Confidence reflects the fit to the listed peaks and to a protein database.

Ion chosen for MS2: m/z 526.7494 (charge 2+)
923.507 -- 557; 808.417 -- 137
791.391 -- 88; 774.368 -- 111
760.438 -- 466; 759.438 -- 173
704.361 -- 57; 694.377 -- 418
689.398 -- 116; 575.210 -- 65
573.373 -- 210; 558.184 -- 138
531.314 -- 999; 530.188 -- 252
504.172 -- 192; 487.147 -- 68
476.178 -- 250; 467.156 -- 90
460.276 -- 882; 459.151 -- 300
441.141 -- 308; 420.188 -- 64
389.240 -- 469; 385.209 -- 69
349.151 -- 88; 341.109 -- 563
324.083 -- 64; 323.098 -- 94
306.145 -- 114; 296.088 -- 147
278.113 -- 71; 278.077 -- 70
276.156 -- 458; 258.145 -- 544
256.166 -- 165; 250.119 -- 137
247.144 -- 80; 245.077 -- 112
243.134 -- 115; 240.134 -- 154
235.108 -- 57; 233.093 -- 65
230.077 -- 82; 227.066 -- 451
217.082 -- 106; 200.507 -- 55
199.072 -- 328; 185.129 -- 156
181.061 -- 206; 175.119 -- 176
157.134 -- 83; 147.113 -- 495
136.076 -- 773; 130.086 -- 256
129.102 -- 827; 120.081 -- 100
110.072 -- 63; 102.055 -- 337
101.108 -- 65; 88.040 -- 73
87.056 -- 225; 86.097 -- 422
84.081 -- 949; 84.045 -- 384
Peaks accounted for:
y1: 147.11
y2: 276.16
y3: 389.24
y4: 460.28
y5: 531.31
y6: 694.38
y7: 808.42
b2: 245.08
y1-H2O: 129.10
y1-NH3: 130.09
y2-H2O: 258.15
y7-NH3: 791.39
b2-H2O: 227.07
b3-H2O: 341.11
b4-H2O: 504.17
b5-H2O: 575.21
a1: 102.06
a2: 217.08
internal AL-CO: 157.13
internal AL: 185.13
internal DN: 230.08
internal YA: 235.11
internal LE: 243.13
internal NY-CO: 250.12
internal AAL: 256.17
internal NY: 278.11
internal YAA: 306.15
internal NYA: 349.15
internal AALE: 385.21
internal NYAA: 420.19
imm(E-H2O): 84.05
imm(K-NH3): 84.08
imm(L/I): 86.10
imm(N): 87.06
imm(D): 88.04
imm(K): 101.11
imm(Y): 136.08
Rank 1: EDNYAALEK, 0.99
Modified residues: none | Monoisotopic mass: 1051.4822 Da | Explained intensity: 71% | Backbone bonds with an ion: 7 of 8 | Protein: Asparagine--tRNA ligase (asnS, A0AAE6M6Y3) | Location: 404-412

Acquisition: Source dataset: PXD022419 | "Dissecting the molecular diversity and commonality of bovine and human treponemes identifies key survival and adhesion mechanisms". Conditions of this sample: organism: Treponema phagedenis; material: cell pellet. Cleaved with trypsin. Tandem mass spectra were obtained on Q Exactive.